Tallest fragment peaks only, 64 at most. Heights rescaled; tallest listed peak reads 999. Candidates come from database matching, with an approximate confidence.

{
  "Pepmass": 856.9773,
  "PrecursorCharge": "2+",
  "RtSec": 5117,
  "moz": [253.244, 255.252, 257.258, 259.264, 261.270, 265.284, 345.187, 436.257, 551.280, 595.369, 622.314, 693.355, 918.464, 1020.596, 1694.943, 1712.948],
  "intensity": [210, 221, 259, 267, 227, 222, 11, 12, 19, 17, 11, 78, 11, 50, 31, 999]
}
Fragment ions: 595.37 y3 +SGK[TMTpro] | 1020.60 y7 | 436.26 b1 +[TMTpro]-M | 551.28 b2 +D | 622.31 b3 +A | 693.36 b4 +A | 918.46 b6 +PQ | 1712.95 prec
Best match: [TMTpro]-MDAAPQSLSGK[TMTpro] (confidence 0.90)
PTMs: a TMTpro tag on the N-terminus and a TMTpro tag on K11 | Molecular formula: C61[13C]14H127N15[15N]4O23S | Theoretical neutral mass: 1711.9424 Da | Mass error: -1.4 ppm | Intensity explained: 45% | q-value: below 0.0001 | Protein match: Transcription initiation factor IIF subunit alpha (Gtf2f1, A0A8C2LLC1) | Residues: 426-436 | Order not shown by the fragments: P5-Q6, S7-L8, S9-K11

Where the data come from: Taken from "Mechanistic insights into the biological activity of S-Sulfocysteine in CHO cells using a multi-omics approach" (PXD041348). Sample origin: Cricetulus griseus. Sample details: run type: fraction series; strain: CHO-K1 GS; material: cells; extract: tryptic peptides, high pH reversed-phase fraction; fraction: fraction 3. The enzyme used for digestion was trypsin. MS/MS acquired on timsTOF Pro.